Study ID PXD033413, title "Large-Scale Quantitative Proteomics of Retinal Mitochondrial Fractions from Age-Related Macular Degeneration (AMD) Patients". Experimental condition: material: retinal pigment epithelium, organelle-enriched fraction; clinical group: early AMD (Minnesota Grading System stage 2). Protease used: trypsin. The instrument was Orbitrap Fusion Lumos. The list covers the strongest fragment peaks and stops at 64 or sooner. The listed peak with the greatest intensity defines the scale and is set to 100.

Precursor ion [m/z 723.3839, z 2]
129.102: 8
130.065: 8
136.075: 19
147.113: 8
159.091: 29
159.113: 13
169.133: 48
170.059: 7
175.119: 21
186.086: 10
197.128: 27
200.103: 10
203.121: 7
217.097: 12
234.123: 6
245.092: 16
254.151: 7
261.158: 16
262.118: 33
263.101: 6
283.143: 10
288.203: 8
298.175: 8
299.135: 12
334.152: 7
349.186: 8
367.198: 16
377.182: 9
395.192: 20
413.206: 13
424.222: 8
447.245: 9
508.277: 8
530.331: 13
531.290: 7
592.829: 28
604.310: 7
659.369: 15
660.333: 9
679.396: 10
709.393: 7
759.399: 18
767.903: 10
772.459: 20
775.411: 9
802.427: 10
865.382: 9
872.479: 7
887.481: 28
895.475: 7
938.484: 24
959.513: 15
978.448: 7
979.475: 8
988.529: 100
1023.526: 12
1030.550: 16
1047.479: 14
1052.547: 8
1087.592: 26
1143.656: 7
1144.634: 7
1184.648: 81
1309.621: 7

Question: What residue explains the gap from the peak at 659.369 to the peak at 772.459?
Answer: The gap comes to 113.090. The residue that fits is leucine or isoleucine (L/I), residue mass 113.084.

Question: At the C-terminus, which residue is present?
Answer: Arginine (R).

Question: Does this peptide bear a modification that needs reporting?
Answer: No, none.

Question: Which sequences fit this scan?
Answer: FNPVTDIEEIIR
Estimated confidence: 99%

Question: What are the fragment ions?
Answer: 175.119 is y1, 234.123 is a2, 245.092 is b2-NH3, 262.118 is b2, 288.203 is y2, 298.175 is internal PVT, 530.331 is y4, 592.829 is y10 2+, 659.369 is y5, 772.459 is y6, 887.481 is y7, 988.529 is y8, 1087.592 is y9, 1184.648 is y10

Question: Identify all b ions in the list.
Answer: b2.

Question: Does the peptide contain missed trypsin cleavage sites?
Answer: None were missed.